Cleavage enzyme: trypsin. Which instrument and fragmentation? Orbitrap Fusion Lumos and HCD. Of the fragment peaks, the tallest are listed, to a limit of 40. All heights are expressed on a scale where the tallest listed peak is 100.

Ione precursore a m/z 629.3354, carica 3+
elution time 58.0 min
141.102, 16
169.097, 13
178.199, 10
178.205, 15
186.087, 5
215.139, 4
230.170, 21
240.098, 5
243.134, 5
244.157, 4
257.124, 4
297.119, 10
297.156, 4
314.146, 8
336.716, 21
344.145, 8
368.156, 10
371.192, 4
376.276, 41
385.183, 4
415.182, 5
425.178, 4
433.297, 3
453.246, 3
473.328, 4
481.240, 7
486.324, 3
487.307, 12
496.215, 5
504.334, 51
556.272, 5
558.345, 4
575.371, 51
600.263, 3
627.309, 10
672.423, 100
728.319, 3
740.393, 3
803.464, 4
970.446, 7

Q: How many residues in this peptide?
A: 15 residues.

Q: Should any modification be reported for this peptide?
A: Yes, a TMT 6/10/11-plex tag on K15.

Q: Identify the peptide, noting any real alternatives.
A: LEQGQAIDDLMPAQK(tmt)
Estimated probability: 99%

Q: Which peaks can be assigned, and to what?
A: 376.28 y1, 504.33 y2, 575.37 y3, 672.42 y4, 336.72 y4++, 803.46 y5, 243.13 b2, 371.19 b3, 556.27 b5, 627.31 b6, 740.39 b7, 970.45 b9, 486.32 y2-H2O, 487.31 y2-NH3, 244.16 y2-NH3++, 558.35 y3-NH3, 215.14 a2, 141.10 int PA-CO, 169.10 int PA, 186.09 int QG, 257.12 int GQA, 297.16 int PAQ, 314.15 int QGQ, 344.15 int IDD, 385.18 int QGQA, 415.18 int AIDD, 230.17 tag ion